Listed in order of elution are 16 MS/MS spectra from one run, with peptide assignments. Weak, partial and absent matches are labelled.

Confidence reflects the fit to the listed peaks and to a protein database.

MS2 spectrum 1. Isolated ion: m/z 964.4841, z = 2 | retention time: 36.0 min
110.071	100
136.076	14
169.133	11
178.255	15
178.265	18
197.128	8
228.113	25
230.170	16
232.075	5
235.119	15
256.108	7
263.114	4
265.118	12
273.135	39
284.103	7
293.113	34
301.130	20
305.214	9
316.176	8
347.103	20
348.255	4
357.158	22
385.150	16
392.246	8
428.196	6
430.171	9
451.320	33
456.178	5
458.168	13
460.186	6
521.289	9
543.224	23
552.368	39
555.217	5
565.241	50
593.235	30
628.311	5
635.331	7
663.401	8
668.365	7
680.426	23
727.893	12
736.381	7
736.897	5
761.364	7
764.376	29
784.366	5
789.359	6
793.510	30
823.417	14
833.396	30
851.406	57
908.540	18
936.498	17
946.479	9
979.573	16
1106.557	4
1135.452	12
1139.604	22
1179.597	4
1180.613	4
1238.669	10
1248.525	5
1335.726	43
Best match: YEYHPVC(+57.02)ADLQTK(+304.21)
Reliability: firm
Cleavages seen: 11 of 12; Residues whose order the peaks leave open: Y1-E2
Explained peaks:
y1: 451.320
y2: 552.368
y3: 680.426
y4: 793.510
y5: 908.540
y6: 979.573
y7: 1139.604
y8: 1238.669
y9: 1335.726
y9++: 668.365
y10++: 736.897
b2: 293.113
b3: 456.178
b4: 593.235
b6: 789.359
b9: 1135.452
b10: 1248.525
y3-NH3: 663.401
y10-H2O++: 727.893
a2: 265.118
a4: 565.241
a6: 761.364
PV-CO internal: 169.133
PV internal: 197.128
C(+57.02)A internal: 232.075
HP internal: 235.119
YH-CO internal: 273.135
YH internal: 301.130
C(+57.02)AD internal: 347.103
PVC(+57.02) internal: 357.158
PVC(+57.02)A internal: 428.196
EYH internal: 430.171
C(+57.02)ADL internal: 460.186
PVC(+57.02)AD internal: 543.224
Imm-H: 110.071
Imm-Y: 136.076
tag ion: 305.214

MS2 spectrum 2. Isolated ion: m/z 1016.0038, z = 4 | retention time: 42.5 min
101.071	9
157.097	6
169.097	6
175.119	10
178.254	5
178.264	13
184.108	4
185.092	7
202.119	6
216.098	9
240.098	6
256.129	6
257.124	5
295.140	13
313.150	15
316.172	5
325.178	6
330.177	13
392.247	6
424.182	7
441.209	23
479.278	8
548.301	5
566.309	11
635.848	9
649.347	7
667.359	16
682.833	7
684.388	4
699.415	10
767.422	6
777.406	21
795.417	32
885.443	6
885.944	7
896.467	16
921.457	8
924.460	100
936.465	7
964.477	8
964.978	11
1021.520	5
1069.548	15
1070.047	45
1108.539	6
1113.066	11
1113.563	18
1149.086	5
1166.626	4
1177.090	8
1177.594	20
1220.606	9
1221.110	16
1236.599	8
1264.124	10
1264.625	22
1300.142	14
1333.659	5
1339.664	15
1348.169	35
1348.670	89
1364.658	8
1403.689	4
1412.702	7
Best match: (+304.21)-SSSTQEPSQQPASSGASPLSASEGPESPGSSRPSVAGLR via the M+2 peak
Reliability: firm
Cleavages seen: 21 of 38; Residues whose order the peaks leave open: P11-A12, G15-A16, P18-L19, S20-A21, S22-E23, G24-E26, S27-R32, P33-L38
Explained peaks:
y1: 175.119
y7: 699.415
y13++: 635.848
y16++: 777.406
y18++: 885.443
y20++: 964.477
y22++: 1069.548
y23++: 1113.066
y25++: 1177.090
y26++: 1220.606
y27++: 1264.124
y29++: 1348.169
b1: 392.247
b2: 479.278
b3: 566.309
b4: 667.359
b5: 795.417
b6: 924.460
b7: 1021.520
b8: 1108.539
b9: 1236.599
b10: 1364.658
y12-NH3: 1166.626
y29-NH3++: 1339.664
y30-NH3++: 1403.689
b3-H2O: 548.301
b4-H2O: 649.347
a5: 767.422
a6: 896.467
PS-CO internal: 157.097
PA internal: 169.097
PS internal: 185.092
SQ internal: 216.098
PAS internal: 256.129
QQ internal: 257.124
PSQ-H2O internal: 295.140
PSQ internal: 313.150
PSQQ internal: 441.209
Imm-Q: 101.071
y18++ iso1: 885.944
y20++ iso1: 964.978
y22++ iso1: 1070.047
y23++ iso1: 1113.563
y25++ iso1: 1177.594
y26++ iso1: 1221.110
y27++ iso1: 1264.625
y29++ iso1: 1348.670

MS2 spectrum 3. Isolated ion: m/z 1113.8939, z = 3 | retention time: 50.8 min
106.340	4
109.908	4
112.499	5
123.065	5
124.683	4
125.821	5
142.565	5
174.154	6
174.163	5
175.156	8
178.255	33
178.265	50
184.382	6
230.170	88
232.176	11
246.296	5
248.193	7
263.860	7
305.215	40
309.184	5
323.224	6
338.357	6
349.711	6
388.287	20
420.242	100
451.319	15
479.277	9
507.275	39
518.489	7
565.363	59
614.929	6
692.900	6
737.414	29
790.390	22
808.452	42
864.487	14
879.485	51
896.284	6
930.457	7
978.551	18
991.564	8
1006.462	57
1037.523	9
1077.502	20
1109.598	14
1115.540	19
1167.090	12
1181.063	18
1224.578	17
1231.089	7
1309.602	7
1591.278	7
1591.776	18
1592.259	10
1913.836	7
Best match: (+304.21)-DSPGETDAFGNSEGK(+304.21)EMVAAGDNK(+304.21) via the M+1 peak
Reliability: firm
Cleavages seen: 14 of 23; Residues whose order the peaks leave open: P3-E5, T6-D7, G10-E13, G14-E16, G21-D22
Explained peaks:
y1: 451.319
y2: 565.363
y4: 737.414
y5: 808.452
y6: 879.485
y7: 978.551
y8: 1109.598
y11++: 864.487
y17++: 1167.090
b1: 420.242
b2: 507.275
b5: 790.390
b7: 1006.462
b8: 1077.502
b9: 1224.578
b16++: 1115.540
b17++: 1181.063
a2: 479.277
tag ion: 305.215

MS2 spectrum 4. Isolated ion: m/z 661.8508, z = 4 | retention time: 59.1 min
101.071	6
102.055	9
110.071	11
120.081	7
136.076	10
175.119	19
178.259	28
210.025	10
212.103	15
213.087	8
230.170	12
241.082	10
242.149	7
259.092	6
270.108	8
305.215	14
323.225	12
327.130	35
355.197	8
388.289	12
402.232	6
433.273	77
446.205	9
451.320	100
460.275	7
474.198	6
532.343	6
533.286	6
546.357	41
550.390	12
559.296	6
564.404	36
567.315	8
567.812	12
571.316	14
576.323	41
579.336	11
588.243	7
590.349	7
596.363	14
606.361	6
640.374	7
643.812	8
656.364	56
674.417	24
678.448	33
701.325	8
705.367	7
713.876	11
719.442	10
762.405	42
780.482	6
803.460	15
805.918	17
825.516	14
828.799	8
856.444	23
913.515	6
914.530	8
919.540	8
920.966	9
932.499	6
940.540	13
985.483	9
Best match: (+304.21)-QLQEETSPDGIMTEALPPARR via the M+1 peak
Reliability: firm
Cleavages seen: 13 of 20; Residues whose order the peaks leave open: G10-I11, M12-E14, A15-L16, P17-R20
Explained peaks:
y1: 175.119
y5: 596.363
y7: 780.482
y10++: 571.316
y12++: 656.364
y13++: 713.876
y14++: 762.405
y15++: 805.918
y16++: 856.444
y17++: 920.966
y18++: 985.483
b1: 433.273
b2: 546.357
b3: 674.417
b4: 803.460
b5: 932.499
y5-NH3: 579.336
y13-NH3++: 705.367
PDG internal: 270.108
Imm-Q: 101.071
Imm-E: 102.055
tag ion: 305.215

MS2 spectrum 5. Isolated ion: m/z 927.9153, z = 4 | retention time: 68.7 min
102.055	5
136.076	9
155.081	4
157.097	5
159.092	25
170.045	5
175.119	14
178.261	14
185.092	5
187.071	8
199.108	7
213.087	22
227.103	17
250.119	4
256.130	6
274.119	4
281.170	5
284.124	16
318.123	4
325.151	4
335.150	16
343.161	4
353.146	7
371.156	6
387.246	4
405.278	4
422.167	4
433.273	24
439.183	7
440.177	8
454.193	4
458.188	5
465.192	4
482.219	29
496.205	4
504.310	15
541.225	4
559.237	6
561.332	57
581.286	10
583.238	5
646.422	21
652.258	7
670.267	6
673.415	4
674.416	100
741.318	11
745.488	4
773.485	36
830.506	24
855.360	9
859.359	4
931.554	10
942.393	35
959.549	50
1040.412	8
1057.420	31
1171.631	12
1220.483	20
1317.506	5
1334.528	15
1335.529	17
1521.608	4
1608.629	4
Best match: (+304.21)-QAGLVGEPDPEGSSPGTSESWN(+0.98)YDSNC(+57.02)VFC(+57.02)R via the M+1 peak
Reliability: fair
Competing matches: (+304.21)-QAGLVGEPDPEGSSPGTSESWNYDSNC(+57.02)VFC(+57.02)R via the M+2 peak (speculative)
The 1 Da shift has two readings: isotope or deamidation.
Explained peaks under the best match:
y1: 175.119
y2: 335.150
y3: 482.219
y4: 581.286
y5: 741.318
y6: 855.360
y7: 942.393
y8: 1057.420
y9: 1220.483
y12: 1608.629
y17++: 1040.412
b1: 433.273
b2: 504.310
b3: 561.332
b4: 674.416
b5: 773.485
b6: 830.506
b7: 959.549
b9: 1171.631
y2-NH3: 318.123
y3-NH3: 465.192
y10-H2O: 1317.506
a1: 405.278
a4: 646.422
a5: 745.488
a7: 931.554
PG internal: 155.081
VG internal: 157.097
SP internal: 185.092
GE internal: 187.071
EP-CO internal: 199.108
PD internal: 213.087
EP internal: 227.103
PGT internal: 256.130
SW internal: 274.119
GEP internal: 284.124
SPGT internal: 343.161
PEGS internal: 371.156
EPDP internal: 439.183
PEGSS internal: 458.188
PDPEG internal: 496.205
PGTSES internal: 559.237
PDPEGS internal: 583.238
Imm-E: 102.055
Imm-Y: 136.076
Imm-W: 159.092

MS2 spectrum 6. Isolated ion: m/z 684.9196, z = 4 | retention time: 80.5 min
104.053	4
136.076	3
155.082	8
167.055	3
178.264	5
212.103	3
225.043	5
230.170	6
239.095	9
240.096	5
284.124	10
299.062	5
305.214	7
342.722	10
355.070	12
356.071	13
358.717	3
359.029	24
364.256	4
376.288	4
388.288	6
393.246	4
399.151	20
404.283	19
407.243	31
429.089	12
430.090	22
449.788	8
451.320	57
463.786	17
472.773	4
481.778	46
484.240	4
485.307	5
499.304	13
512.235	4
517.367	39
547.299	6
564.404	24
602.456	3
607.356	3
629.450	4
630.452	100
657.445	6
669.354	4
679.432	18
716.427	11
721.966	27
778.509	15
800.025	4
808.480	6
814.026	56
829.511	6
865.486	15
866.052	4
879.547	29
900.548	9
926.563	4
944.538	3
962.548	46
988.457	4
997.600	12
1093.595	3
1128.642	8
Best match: (+304.21)-VILPPGK(+304.21)ELAM(+15.99)PGEDLK(+304.21) via the M+1 peak
Reliability: good
Cleavages seen: 12 of 16; Residues whose order the peaks leave open: P4-K7, P12-G13
Explained peaks:
y1: 451.320
y2: 564.404
y3: 679.432
y4: 808.480
y6: 962.548
y6++: 481.778
b1: 404.283
b2: 517.367
b3: 630.452
b7++: 657.445
b8++: 721.966
b9++: 778.509
b10++: 814.026
y6-H2O: 944.538
y6-H2O++: 472.773
a1: 376.288
a3: 602.456
PG internal: 155.082
PGE internal: 284.124
PGED internal: 399.151
PGEDL internal: 512.235
PGK(+304.21)E internal: 716.427
PGK(+304.21)EL internal: 829.511
PGK(+304.21)ELA internal: 900.548
PPGK(+304.21)EL internal: 926.563
Imm-M: 104.053
tag ion: 305.214

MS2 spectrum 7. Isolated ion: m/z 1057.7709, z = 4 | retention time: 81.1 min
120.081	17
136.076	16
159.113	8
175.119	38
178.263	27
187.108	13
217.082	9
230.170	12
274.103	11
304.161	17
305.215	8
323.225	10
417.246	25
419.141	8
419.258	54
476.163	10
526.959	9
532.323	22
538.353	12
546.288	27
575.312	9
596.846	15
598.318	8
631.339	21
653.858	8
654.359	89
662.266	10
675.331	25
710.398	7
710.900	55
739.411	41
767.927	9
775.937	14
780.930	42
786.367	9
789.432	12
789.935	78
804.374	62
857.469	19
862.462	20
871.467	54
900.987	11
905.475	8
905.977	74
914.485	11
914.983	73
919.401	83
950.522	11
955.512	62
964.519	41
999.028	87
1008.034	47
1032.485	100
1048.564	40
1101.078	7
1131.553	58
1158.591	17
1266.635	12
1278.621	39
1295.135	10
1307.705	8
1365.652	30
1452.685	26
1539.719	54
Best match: (+304.21)-NPDK(+304.21)EDLGTYSVSVSDTDGVSSSFVLDEEELER via the M+1 peak
Reliability: tentative
Competing matches: (+304.21)-NPDK(+304.21)EDIGTYSVSVSDTDGVSSSFVLDEEELER via the M+1 peak (tentative)
Leucine and isoleucine cannot be told apart here.
Explained peaks under the best match:
y1: 175.119
y2: 304.161
y3: 417.246
y4: 546.288
y5: 675.331
y6: 804.374
y7: 919.401
y8: 1032.485
y9: 1131.553
y10: 1278.621
y11: 1365.652
y12: 1452.685
y13: 1539.719
b1: 419.258
b3: 631.339
b4++: 532.323
b5++: 596.846
b6: 1307.705
b6++: 654.359
b7++: 710.900
b8++: 739.411
b9++: 789.935
b10++: 871.467
b11++: 914.983
b12++: 964.519
b13++: 1008.034
b15++: 1101.078
b16++: 1158.591
b18++: 1266.635
b19++: 1295.135
y6-H2O: 786.367
b9-H2O++: 780.930
b10-H2O++: 862.462
b11-H2O++: 905.977
b12-H2O++: 955.512
b13-H2O++: 999.028
b14-H2O++: 1048.564
SV-CO internal: 159.113
SV internal: 187.108
DT internal: 217.082
TDG internal: 274.103
SDTD internal: 419.141
Imm-F: 120.081
Imm-Y: 136.076
tag ion: 305.215

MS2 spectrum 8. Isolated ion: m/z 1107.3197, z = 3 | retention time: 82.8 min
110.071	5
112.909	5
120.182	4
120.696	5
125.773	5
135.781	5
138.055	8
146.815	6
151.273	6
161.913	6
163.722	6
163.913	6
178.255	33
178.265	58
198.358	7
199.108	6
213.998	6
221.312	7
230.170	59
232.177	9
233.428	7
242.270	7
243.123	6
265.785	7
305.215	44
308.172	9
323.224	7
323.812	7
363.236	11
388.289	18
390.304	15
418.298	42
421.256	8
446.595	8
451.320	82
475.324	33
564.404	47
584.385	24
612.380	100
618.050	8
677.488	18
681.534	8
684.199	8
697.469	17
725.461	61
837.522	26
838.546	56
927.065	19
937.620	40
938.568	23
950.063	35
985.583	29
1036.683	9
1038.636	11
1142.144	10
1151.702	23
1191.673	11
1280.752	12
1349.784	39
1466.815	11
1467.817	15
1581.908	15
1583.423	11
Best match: (+304.21)-LGHILVVDEADK(+304.21)APTNVTC(+57.02)ILK(+304.21) via the M+1 peak
Reliability: firm
Cleavages seen: 17 of 21; Residues whose order the peaks leave open: A10-D11, P14-V17
Explained peaks:
y1: 451.320
y2: 564.404
y3: 677.488
y4: 837.522
y5: 938.568
y9: 1349.784
y11++: 927.065
y15++: 1142.144
y16++: 1191.673
b1: 418.298
b2: 475.324
b3: 612.380
b4: 725.461
b4++: 363.236
b5: 838.546
b6: 937.620
b7: 1036.683
b8: 1151.702
b9: 1280.752
b11: 1466.815
b12++: 950.063
b13++: 985.583
a1: 390.304
a3: 584.385
a4: 697.469
PT internal: 199.108
GHI internal: 308.172
GHIL internal: 421.256
Imm-H: 110.071
tag ion: 305.215
b11 iso1: 1467.817

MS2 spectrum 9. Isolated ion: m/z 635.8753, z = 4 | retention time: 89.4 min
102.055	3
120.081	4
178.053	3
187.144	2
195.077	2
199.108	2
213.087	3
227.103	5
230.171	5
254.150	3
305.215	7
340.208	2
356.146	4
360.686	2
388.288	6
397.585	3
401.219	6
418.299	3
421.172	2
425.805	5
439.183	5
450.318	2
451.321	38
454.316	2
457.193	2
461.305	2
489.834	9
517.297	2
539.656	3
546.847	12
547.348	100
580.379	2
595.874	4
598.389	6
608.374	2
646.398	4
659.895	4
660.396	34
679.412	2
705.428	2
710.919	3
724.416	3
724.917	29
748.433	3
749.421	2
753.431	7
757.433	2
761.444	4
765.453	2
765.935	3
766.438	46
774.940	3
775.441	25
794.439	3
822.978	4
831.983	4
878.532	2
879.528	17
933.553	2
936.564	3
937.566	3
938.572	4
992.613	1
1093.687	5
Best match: none found

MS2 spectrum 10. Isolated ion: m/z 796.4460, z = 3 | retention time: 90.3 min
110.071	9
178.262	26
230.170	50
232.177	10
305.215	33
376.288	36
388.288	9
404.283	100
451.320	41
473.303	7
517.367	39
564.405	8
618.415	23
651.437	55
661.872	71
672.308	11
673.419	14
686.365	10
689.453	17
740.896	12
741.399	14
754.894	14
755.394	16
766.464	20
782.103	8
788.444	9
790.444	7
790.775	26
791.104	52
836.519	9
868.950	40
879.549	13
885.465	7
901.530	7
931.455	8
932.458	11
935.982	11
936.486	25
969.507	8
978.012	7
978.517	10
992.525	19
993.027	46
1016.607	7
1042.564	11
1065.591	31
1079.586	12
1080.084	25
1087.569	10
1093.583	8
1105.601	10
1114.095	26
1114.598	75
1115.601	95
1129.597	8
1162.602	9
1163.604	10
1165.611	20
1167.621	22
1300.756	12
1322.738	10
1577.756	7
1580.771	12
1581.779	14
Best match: (+304.21)-VITAFNDGLNHLDSLK(+304.21) with a sodium ion in place of a proton (+21.982 Da) (unlocalised)
Reliability: good
Explained peaks:
y1: 451.320
y2: 564.405
y3: 651.437
y4: 766.464
y5: 879.549
y6: 1016.607
y9: 1300.756
y13++: 885.465
y14++: 935.982
y15++: 992.525
b1: 404.283
b2: 517.367
b3: 618.415
b4: 689.453
b5: 836.519
b7: 1087.569
b11++: 754.894
b13++: 868.950
a1: 376.288
prec-H2O+++: 790.444
prec-NH3+++: 790.775
Imm-H: 110.071
tag ion: 305.215
b11++ iso1: 755.394
prec-NH3+++ iso1: 791.104
y15++ iso1: 993.027

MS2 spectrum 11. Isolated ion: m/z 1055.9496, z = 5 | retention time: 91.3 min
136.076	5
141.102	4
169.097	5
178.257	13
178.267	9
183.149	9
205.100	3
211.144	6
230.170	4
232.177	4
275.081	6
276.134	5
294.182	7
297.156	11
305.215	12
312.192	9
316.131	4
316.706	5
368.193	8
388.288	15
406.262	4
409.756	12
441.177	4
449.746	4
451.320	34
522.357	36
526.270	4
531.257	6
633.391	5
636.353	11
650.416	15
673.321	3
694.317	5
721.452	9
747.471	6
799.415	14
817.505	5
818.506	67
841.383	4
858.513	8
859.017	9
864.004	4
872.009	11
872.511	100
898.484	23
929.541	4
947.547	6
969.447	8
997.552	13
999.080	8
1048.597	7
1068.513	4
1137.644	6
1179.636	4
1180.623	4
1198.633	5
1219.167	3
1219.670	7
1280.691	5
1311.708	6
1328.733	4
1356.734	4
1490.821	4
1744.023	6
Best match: (+304.21)-TTEYVVSNLK(+304.21)PGVNYYFQVSAVN(+0.98)C(+57.02)AGQGEPITMTEPAQAK(+304.21)
Reliability: tentative
Competing matches: (+304.21)-TTEYVVSNLK(+304.21)PGVNYYFQVSAVNC(+57.02)AGQGEPITMTEPAQAK(+304.21) via the M+1 peak (speculative); (+304.21)-TTEYVVSNLK(+304.21)PGVNYYFQVSAVNC(+57.02)AGQ(+0.98)GEPITMTEPAQAK(+304.21) (speculative)
The 1 Da shift has two readings: isotope or deamidation.
Explained peaks under the best match:
y1: 451.320
y2: 522.357
y3: 650.416
y4: 721.452
y5: 818.506
y5++: 409.756
y6: 947.547
y7: 1048.597
y8: 1179.636
y9: 1280.691
y11: 1490.821
b1: 406.262
b3: 636.353
b4: 799.415
b5: 898.484
b6: 997.552
b8: 1198.633
b9: 1311.708
b10: 1744.023
b10++: 872.511
b13++: 999.080
b15++: 1137.644
b16++: 1219.167
b18++: 1356.734
y3-NH3: 633.391
y6-H2O: 929.541
b8-H2O: 1180.623
b10-NH3++: 864.004
PA-CO internal: 141.102
PA internal: 169.097
PI-CO internal: 183.149
PI internal: 211.144
FQ internal: 276.134
PIT-H2O internal: 294.182
PAQ internal: 297.156
PIT internal: 312.192
PGVN internal: 368.193
NYY internal: 441.177
PGVNY internal: 531.257
PITMTE internal: 673.321
PGVNYY internal: 694.317
SNLK(+304.21) internal: 747.471
Imm-Y: 136.076
tag ion: 305.215
b16++ iso1: 1219.670

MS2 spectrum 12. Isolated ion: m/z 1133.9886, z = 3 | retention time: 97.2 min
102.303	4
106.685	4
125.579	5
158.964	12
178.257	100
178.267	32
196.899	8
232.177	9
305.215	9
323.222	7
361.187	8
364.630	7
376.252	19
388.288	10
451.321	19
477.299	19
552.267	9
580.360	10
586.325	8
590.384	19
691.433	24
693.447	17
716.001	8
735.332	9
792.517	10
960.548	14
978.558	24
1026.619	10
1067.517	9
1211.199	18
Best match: (+304.21)-ATLTWTPPLEDGGSPIK(+304.21)AYVLEK(+304.21) via the M+1 peak
Reliability: good
Cleavages seen: 10 of 22; Residues whose order the peaks leave open: W5-T6, P7-K17, A18-Y19
Explained peaks:
y1: 451.321
y2: 580.360
y3: 693.447
y4: 792.517
y6: 1026.619
y17++: 1211.199
b1: 376.252
b2: 477.299
b3: 590.384
b4: 691.433
b6: 978.558
b6-H2O: 960.548
PPLED internal: 552.267
tag ion: 305.215

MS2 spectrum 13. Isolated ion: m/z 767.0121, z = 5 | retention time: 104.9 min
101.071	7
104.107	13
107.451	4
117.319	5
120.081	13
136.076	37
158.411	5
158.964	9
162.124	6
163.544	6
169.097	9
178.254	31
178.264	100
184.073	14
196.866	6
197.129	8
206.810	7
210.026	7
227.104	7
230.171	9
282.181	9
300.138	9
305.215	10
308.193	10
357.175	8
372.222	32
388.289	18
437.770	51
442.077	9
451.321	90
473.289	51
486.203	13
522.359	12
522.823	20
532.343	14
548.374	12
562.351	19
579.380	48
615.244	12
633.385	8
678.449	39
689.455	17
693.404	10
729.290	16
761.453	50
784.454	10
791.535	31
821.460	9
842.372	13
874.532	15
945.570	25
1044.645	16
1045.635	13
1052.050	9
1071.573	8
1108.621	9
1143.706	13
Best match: (+304.21)-NITQIAVVMGSC(+57.02)TAGGAYVPAMADENIIVQK(+304.21) via the M+1 peak
Reliability: good
Cleavages seen: 11 of 30; Residues whose order the peaks leave open: N1-I2, M9-I27
Explained peaks:
y1: 451.321
y2: 579.380
y3: 678.449
y4: 791.535
b2: 532.343
b3: 633.385
b4: 761.453
b5: 874.532
b6: 945.570
b7: 1044.645
b8: 1143.706
y2-NH3: 562.351
PAM internal: 300.138
ENI internal: 357.175
PAMAD internal: 486.203
PAMADE internal: 615.244
Imm-Q: 101.071
Imm-Y: 136.076
tag ion: 305.215

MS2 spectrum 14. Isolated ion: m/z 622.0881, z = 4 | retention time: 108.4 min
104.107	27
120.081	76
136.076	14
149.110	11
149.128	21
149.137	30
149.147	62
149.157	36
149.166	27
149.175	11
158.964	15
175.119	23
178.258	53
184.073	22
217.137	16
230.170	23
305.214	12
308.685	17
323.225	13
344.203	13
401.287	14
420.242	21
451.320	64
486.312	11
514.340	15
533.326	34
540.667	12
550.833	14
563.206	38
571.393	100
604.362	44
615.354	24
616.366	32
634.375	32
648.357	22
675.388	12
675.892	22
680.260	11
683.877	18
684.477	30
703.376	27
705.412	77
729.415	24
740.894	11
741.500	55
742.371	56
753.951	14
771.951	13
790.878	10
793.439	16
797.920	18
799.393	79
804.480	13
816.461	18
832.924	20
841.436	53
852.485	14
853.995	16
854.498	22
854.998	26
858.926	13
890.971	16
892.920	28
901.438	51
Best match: (+304.21)-DLTAVSNNAGVDNFGLGLLLR + a sodium ion in place of a proton (+21.982 Da) (site open)
Reliability: good
Explained peaks:
y1: 175.119
y3: 401.287
y5: 571.393
y6: 684.477
y7: 741.500
y12++: 648.357
y13++: 683.877
y14++: 740.894
y15++: 797.920
y16++: 841.436
y17++: 890.971
b1: 420.242
b2: 533.326
b3: 634.375
b4: 705.412
b5: 804.480
y16-NH3++: 832.924
b3-H2O: 616.366
Imm-F: 120.081
tag ion: 305.214

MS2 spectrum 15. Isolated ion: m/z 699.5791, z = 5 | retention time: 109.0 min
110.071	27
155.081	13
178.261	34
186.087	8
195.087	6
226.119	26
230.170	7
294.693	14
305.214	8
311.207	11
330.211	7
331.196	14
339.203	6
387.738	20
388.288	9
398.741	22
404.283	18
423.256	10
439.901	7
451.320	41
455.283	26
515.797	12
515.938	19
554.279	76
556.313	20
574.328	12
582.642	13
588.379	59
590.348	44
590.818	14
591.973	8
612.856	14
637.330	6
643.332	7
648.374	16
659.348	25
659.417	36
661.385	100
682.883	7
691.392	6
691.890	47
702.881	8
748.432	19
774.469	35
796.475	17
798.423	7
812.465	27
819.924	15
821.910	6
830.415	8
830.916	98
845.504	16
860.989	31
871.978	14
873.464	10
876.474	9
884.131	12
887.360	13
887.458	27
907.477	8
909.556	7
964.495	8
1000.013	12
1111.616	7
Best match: (+304.21)-VADALANAAGHLDDLPGALSALSDLHAHK(+304.21) with a sodium ion in place of a proton (+21.982 Da) (unlocalised)
Reliability: good
Explained peaks:
y1: 451.320
y2: 588.379
y2++: 294.693
y3: 659.417
y3++: 330.211
y4: 796.475
y4++: 398.741
y5: 909.556
y5++: 455.283
y7: 1111.616
y7++: 556.313
y8++: 612.856
y9++: 648.374
y10++: 691.890
y11++: 748.432
y13++: 812.465
y14++: 860.989
y14+++: 574.328
y20+++: 798.423
y24+++: 907.477
b1: 404.283
b3: 590.348
b4: 661.385
b5: 774.469
b6: 845.504
b14++: 830.916
b15++: 887.458
b17++: 964.495
b18++: 1000.013
y10-H2O++: 682.883
b14-H2O++: 821.910
PG internal: 155.081
AN internal: 186.087
GH internal: 195.087
PGA internal: 226.119
LPGA internal: 339.203
Imm-H: 110.071
tag ion: 305.214

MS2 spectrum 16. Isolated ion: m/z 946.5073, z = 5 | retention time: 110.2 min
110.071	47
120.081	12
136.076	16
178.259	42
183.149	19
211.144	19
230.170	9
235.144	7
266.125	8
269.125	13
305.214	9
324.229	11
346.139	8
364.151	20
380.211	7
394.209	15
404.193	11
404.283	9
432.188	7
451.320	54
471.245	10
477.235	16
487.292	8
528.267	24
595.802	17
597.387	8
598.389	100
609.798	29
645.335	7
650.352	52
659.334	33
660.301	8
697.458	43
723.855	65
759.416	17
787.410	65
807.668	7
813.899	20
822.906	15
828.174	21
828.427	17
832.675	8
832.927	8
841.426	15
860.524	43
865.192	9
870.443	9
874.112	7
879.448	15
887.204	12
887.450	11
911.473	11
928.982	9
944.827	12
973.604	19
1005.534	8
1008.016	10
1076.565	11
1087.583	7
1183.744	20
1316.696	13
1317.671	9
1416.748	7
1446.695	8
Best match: (+304.21)-VMDHPGNYVEPTIVTGLAHDAPIVHQ(+0.98)ETFAPILYVFK(+304.21)
Reliability: tentative
Competing matches: (+304.21)-VMDHPGNYVEPTIVTGLAHDAPIVHQETFAPILYVFK(+304.21) via the M+1 peak (tentative)
The 1 Da shift has two readings: isotope or deamidation.
Explained peaks under the best match:
y1: 451.320
y2: 598.389
y3: 697.458
y4: 860.524
y5: 973.604
y7: 1183.744
b1: 404.283
b3: 650.352
b4: 787.410
b4++: 394.209
b6++: 471.245
b7++: 528.267
b8++: 609.798
b9: 1317.671
b9++: 659.334
b10: 1446.695
b10++: 723.855
b12++: 822.906
b13++: 879.448
b14++: 928.982
b16++: 1008.016
b21+++: 841.426
b23+++: 911.473
b12-H2O++: 813.899
b13-H2O++: 870.443
a4: 759.416
PI-CO internal: 183.149
PI internal: 211.144
PGN internal: 269.125
PIL internal: 324.229
PGNY internal: 432.188
PILY internal: 487.292
PGNYVE internal: 660.301
Imm-H: 110.071
Imm-F: 120.081
Imm-Y: 136.076
tag ion: 305.214

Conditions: The sample was sourced from Mus musculus. Recorded for this sample: material: heart. The protease used was trypsin. Setup: Orbitrap Fusion Lumos, HCD.